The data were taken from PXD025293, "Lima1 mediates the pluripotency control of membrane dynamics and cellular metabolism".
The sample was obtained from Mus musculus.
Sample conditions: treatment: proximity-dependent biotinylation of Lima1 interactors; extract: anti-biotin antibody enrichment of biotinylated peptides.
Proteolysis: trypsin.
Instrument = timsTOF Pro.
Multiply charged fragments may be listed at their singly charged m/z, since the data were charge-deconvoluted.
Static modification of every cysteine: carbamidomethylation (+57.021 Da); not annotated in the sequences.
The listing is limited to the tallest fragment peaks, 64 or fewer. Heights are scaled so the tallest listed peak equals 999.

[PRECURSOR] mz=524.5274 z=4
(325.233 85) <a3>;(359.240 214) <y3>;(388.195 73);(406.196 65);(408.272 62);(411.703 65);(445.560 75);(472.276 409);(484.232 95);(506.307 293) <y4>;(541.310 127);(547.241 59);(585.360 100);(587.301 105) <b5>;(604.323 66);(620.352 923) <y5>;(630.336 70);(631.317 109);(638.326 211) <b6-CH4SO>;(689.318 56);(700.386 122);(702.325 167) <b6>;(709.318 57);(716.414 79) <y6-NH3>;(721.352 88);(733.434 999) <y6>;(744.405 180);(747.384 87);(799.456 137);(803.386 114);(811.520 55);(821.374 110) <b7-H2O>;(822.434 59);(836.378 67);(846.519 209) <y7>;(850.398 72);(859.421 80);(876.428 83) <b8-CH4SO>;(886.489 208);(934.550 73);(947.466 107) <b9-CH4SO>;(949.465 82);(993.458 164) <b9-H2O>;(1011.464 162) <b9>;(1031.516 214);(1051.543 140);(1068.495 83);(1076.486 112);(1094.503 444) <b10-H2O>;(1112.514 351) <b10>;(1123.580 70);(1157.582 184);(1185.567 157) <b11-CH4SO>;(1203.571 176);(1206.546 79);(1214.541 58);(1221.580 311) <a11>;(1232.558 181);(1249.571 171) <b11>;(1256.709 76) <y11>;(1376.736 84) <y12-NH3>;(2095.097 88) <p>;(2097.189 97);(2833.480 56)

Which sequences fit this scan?
  RPVM[Oxidation]SN[Deamidated]HTATHILNFALR (fairly high)

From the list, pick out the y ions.
y3, y4, y5, y6, y7 and y11.

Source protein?
Alanine--tRNA ligase, cytoplasmic (Aars1, Q8BGQ7), residues 599 to 616.

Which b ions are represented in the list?
b5, b6, b9, b10 and b11.

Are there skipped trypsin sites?
Zero missed sites.